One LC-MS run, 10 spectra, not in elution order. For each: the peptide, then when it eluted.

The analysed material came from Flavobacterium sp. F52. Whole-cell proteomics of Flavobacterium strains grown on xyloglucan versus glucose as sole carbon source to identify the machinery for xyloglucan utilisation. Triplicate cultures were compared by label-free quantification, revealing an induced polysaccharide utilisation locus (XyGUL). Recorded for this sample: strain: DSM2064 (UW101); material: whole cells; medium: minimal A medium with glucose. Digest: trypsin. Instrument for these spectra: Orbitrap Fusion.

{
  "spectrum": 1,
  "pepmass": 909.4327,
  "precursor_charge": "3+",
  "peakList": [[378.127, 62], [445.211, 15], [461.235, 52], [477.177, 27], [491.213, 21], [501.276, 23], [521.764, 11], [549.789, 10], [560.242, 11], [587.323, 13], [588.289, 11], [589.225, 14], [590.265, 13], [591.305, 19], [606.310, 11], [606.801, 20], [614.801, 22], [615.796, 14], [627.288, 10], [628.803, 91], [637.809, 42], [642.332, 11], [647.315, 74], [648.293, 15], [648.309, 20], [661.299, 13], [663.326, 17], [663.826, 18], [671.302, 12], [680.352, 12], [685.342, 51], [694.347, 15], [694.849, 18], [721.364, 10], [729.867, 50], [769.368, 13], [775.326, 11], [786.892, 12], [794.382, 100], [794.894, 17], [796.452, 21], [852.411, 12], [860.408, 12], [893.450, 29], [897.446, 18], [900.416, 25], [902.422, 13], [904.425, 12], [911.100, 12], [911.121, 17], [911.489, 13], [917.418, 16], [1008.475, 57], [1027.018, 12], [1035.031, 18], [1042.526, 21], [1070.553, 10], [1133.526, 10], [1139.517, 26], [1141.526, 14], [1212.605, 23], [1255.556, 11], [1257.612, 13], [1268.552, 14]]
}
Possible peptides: {"ASELGKPLMDMTLAEMDVFWNEAK": "99%"}
Peak annotations:
- y6, 794.382
- b12-H2O++, 628.803
- y5, 647.315
- y8, 1008.475
- y4, 461.235
- b13-H2O++, 685.342
- b14++, 729.867
- b12++, 637.809
- y7, 893.450
- y9, 1139.517
- b8, 796.452
- b10, 1042.526
- b13++ isotope, 694.849
- b17++, 917.418
- b13++, 694.347
- internal-LAEM, 445.211
- y10, 1268.552
- y11-H2O++, 661.299
- b10++, 521.764
- b14-NH3++, 721.364
- b20++, 1133.526
Recorded at 45.5 min

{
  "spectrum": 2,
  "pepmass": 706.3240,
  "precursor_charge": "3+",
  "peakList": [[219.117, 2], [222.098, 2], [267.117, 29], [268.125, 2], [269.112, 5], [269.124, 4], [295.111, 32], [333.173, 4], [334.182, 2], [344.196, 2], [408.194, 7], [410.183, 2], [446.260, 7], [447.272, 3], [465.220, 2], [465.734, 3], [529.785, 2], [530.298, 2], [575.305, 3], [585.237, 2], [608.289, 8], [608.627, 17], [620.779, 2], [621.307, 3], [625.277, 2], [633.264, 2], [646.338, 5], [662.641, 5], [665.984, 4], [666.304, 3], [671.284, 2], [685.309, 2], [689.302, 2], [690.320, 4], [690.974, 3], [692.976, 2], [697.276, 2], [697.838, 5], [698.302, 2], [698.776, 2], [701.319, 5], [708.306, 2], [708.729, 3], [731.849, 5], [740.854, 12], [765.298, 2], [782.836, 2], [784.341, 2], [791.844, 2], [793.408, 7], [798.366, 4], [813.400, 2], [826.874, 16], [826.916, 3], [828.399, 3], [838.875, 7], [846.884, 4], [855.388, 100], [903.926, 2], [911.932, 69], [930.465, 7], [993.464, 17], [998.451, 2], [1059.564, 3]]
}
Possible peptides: {"MYLGGDSGYDKHFAEIGEK": "99%"}
Peak annotations:
- y16++, 855.388
- y17++, 911.932
- b2, 295.111
- a2, 267.117
- y18++, 993.464
- y17+++ isotope, 608.627
- y15++, 826.874
- y13++, 740.854
- y17+++, 608.289
- y4, 446.260
- b3, 408.194
- y7, 793.408
- y8, 930.465
- y13-H2O++, 731.849
- y18+++, 662.641
- y6, 646.338
- y3, 333.173
- y14++, 798.366
- y16-NH3++, 846.884
- y8++, 465.734
- y5, 575.305
- y9++, 529.785
- b4, 465.220
Recorded at 27.5 min

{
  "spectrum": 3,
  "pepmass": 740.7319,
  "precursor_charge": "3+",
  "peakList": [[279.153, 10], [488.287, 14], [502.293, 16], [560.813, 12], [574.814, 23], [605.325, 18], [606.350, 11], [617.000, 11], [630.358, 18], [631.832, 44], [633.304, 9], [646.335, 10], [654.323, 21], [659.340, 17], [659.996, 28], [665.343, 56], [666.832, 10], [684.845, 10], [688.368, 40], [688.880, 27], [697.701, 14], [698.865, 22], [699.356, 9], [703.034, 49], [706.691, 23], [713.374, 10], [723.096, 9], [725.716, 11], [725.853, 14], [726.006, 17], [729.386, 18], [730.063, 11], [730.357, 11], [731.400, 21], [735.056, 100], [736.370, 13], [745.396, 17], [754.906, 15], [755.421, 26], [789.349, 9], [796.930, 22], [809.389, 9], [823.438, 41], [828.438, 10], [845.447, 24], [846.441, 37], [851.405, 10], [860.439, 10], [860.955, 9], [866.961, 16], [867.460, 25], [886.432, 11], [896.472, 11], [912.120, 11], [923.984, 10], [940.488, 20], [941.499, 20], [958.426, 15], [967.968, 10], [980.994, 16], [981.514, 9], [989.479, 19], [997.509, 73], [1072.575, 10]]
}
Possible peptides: {"LLNFSHIVSHNLNTQAGNIK": "99%"}
Peak annotations:
- precursor-NH3+++, 735.056
- y18++, 997.509
- y18+++, 665.343
- y19+++, 703.034
- b11++, 631.832
- y15++, 823.438
- b12++, 688.368
- y16++ isotope, 867.460
- y8, 845.447
- b10++, 574.814
- y7, 731.400
- y9-NH3, 941.499
- y17++, 940.488
- y11++, 605.325
- y6, 630.358
- b13++, 745.396
- y5, 502.293
- y16++, 866.961
- b18++, 980.994
- y14++, 754.906
- b4, 488.287
- y10, 1072.575
- b17++, 923.984
Recorded at 31.5 min

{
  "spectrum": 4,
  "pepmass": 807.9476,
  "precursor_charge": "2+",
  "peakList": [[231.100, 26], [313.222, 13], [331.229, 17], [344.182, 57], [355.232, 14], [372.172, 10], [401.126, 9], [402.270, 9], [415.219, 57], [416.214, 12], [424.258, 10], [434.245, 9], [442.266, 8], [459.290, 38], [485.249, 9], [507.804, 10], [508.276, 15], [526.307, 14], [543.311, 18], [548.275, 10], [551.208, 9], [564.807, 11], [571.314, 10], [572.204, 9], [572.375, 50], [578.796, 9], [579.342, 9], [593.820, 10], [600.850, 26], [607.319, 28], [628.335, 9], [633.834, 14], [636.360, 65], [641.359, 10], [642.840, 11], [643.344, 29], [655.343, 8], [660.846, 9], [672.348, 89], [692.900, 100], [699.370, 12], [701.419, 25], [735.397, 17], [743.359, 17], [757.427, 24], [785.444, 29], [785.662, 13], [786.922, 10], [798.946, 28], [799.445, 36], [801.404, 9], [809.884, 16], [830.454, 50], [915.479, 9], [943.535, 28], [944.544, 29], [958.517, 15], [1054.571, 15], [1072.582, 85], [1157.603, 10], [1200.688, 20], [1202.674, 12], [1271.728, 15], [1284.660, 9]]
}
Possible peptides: {"TEIAKELEEIGALAK": "99%"}
Peak annotations:
- y13++, 692.900
- b6, 672.348
- y10, 1072.582
- y12++, 636.360
- b3, 344.182
- b4, 415.219
- y6, 572.375
- y8, 830.454
- y5, 459.290
- precursor-NH3++, 799.445
- y9 isotope, 944.544
- b7, 785.444
- precursor-H2O++, 798.946
- b11++, 607.319
- y9, 943.535
- b2, 231.100
- y11++, 600.850
- y7, 701.419
- y14++, 757.427
- y11, 1200.688
- b5, 543.311
- y3, 331.229
- y10-H2O, 1054.571
- y12, 1271.728
- b12-H2O++, 633.834
- internal-IGAL, 355.232
- y3-H2O, 313.222
- b13++, 699.370
- b12++, 642.840
- internal-ELE, 372.172
- b12, 1284.660
- y4, 402.270
- y5-NH3, 442.266
Recorded at 40.6 min

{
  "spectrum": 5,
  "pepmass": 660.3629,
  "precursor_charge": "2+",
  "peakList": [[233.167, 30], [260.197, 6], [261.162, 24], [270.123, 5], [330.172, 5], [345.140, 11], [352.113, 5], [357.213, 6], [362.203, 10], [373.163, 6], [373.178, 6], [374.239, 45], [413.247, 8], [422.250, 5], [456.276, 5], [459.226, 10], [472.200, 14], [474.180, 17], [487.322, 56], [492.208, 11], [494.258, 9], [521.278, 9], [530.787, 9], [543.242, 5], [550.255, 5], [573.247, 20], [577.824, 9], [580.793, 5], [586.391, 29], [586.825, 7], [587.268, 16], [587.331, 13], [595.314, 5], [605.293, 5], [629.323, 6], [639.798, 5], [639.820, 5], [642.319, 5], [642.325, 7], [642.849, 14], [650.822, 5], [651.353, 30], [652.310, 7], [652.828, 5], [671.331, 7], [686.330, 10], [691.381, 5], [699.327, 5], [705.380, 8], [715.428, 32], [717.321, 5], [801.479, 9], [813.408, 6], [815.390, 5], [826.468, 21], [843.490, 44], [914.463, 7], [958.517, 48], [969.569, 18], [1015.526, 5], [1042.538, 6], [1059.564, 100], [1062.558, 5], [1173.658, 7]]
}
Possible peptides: {"FLTDQEVINLK": "99%"}
Peak annotations:
- y9, 1059.564
- y4, 487.322
- y8, 958.517
- y3, 374.239
- y7, 843.490
- y6, 715.428
- a2, 233.167
- precursor-H2O++, 651.353
- y5, 586.391
- b2, 261.162
- y7-NH3, 826.468
- internal-TDQE, 474.180
- internal-DQEV, 472.200
- internal-TDQ, 345.140
- b3, 362.203
- b4-H2O, 459.226
- y10-H2O++, 577.824
- y9-H2O++, 521.278
- y7-H2O++, 413.247
- y10++, 586.825
- y2, 260.197
- y3-NH3, 357.213
- b5, 605.293
- y7++, 422.250
- b7-H2O, 815.390
Recorded at 34.5 min

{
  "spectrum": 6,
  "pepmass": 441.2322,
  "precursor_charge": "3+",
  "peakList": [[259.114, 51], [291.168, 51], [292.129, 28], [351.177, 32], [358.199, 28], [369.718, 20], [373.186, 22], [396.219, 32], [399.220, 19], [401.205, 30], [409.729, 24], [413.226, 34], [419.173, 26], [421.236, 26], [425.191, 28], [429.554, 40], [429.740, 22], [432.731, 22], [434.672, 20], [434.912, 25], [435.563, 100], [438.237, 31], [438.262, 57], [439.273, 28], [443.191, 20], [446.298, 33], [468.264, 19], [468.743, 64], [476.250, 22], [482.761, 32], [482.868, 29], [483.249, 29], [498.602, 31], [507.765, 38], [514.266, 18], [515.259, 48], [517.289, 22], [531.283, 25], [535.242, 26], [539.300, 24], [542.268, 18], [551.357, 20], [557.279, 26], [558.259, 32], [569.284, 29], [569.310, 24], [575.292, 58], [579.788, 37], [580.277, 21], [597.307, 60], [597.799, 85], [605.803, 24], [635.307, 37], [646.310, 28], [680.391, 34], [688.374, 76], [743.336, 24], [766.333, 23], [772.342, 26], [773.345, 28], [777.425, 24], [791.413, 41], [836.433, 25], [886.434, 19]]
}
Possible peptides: {"KGAETFLHFGSK": "98%"}
Peak annotations:
- precursor-NH3+++, 435.563
- y6, 688.374
- y8++, 468.743
- y11++, 597.307
- y5, 575.292
- y3, 291.168
- b9-NH3++, 507.765
- b11-NH3++, 579.788
- y5-NH3, 558.259
- y4, 438.237
- internal-FGS, 292.129
- y5-H2O, 557.279
Recorded at 24.0 min

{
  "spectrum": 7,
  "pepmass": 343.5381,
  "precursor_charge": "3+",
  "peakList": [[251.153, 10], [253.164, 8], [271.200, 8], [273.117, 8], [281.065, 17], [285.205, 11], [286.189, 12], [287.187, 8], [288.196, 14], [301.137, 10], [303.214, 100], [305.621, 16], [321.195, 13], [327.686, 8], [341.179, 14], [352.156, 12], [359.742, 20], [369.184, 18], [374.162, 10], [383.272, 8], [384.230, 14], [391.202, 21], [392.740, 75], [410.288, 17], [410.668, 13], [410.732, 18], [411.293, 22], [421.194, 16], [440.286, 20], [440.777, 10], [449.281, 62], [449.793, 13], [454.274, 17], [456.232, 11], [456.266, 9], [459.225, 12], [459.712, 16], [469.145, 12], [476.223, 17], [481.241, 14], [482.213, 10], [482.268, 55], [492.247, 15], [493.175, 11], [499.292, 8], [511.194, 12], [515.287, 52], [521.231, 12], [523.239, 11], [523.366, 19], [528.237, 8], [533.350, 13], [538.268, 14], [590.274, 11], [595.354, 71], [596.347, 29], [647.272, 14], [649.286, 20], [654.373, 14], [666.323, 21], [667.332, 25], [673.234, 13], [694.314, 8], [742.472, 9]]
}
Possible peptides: {"MIIRPDKR": "95%"}
Peak annotations:
- y2, 303.214
- y6++, 392.740
- y7++, 449.281
- y4, 515.287
- y7-H2O++, 440.286
- internal-PDK, 341.179
- y6-NH3++, 384.230
- y5-NH3, 654.373
- y2-NH3, 286.189
- y2-H2O, 285.205
- y7-NH3++, 440.777
- y5-NH3++, 327.686
Recorded at 12.6 min

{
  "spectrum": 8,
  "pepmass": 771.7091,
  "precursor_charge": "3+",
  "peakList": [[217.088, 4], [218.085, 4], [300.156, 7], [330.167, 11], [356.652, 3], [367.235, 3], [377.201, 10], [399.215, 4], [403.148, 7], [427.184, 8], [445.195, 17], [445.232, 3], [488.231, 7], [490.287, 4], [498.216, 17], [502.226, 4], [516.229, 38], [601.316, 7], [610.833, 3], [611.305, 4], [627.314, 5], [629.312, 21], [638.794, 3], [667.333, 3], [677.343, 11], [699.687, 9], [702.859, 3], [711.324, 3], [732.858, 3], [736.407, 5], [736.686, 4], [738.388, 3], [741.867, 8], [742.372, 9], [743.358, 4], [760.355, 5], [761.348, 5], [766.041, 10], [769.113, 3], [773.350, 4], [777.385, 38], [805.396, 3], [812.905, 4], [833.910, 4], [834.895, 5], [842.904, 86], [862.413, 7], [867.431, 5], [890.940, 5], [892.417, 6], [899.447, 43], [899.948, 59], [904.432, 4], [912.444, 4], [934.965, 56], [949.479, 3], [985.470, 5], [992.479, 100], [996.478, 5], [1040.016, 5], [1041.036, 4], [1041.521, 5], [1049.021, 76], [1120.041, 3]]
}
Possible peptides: {"SELDAIMAETQKEETFLTEK": "99%"}
Peak annotations:
- y17++, 992.479
- y14++, 842.904
- y18++, 1049.021
- y15++ isotope, 899.948
- y16++, 934.965
- y15++, 899.447
- y13++, 777.385
- b5, 516.229
- b6, 629.312
- b5-H2O, 498.216
- b4, 445.195
- b3, 330.167
- y11++, 677.343
- precursor-NH3+++, 766.041
- y3, 377.201
- y12++ isotope, 742.372
- y18+++, 699.687
- b4-H2O, 427.184
- y12++, 741.867
- internal-LDA, 300.156
- a5, 488.231
- a6, 601.316
- y15-NH3++, 890.940
- y8, 996.478
- y18-H2O++, 1040.016
- y7, 867.431
- b7, 760.355
- y4, 490.287
- b6-H2O, 611.305
- y14-H2O++, 833.910
- y12-H2O++, 732.858
Recorded at 41.8 min

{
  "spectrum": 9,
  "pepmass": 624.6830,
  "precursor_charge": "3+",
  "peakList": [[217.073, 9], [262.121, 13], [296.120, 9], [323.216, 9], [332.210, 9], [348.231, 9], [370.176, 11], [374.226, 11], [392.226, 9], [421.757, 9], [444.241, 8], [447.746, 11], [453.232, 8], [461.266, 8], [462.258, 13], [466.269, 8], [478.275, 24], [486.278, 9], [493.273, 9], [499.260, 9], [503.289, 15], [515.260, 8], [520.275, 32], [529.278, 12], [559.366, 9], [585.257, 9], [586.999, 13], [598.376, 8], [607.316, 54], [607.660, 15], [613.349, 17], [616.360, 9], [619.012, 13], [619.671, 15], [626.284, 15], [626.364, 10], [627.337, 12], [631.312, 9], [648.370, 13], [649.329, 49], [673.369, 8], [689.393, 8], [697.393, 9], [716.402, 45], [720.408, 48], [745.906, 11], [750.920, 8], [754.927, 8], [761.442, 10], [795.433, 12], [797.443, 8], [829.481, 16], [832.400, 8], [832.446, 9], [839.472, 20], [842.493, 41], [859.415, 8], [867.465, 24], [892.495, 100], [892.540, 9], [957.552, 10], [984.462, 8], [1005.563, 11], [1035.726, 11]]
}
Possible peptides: {"NHLLEIFLPFKFEPK": "99%"}
Peak annotations:
- y7, 892.495
- b5, 607.316
- internal-PFKFE, 649.329
- b6, 720.408
- y4, 520.275
- b4, 478.275
- b7, 867.465
- a7, 839.472
- y8++, 503.289
- precursor-NH3+++, 619.012
- y5, 648.370
- y6, 795.433
- y8, 1005.563
- y12-NH3++, 745.906
- internal-HLLE, 493.273
Recorded at 42.5 min

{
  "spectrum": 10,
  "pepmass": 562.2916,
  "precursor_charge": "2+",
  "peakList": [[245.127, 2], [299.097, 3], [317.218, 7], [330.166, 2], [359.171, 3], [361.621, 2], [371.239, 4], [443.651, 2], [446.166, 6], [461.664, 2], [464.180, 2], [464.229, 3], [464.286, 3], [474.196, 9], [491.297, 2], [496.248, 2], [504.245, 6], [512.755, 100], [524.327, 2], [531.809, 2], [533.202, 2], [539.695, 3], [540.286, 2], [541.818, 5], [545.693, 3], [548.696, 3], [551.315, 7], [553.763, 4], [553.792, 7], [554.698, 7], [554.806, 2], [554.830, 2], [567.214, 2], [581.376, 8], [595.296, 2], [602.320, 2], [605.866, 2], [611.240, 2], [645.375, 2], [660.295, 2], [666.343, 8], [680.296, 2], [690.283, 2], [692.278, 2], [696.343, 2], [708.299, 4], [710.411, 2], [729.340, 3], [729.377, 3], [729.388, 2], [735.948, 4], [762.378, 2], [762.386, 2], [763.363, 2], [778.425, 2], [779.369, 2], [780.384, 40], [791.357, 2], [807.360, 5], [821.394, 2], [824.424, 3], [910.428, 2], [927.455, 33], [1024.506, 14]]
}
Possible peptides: {"VPFNDSFIGK": "99%"}
Peak annotations:
- y9++, 512.755
- y7, 780.384
- y8, 927.455
- y9, 1024.506
- internal-PFND, 474.196
- y6, 666.343
- y3, 317.218
- y5, 551.315
- y9-NH3++, 504.245
- b7, 807.360
- internal-PFNDSF, 708.299
- y4, 464.286
- y8++, 464.229
- internal-PFN, 359.171
- b6, 660.295
- y7-NH3, 763.363
- internal-PF, 245.127
- y7-H2O, 762.378
- y8-NH3, 910.428
- a7, 779.369
Further peaks fit a co-eluting peptide: SELFKPFKEPIPVR, charge 3, m/z 562.99; its peaks: b3 330.166, y3 371.239, y5 581.376, y6 710.411
Recorded at 31.0 min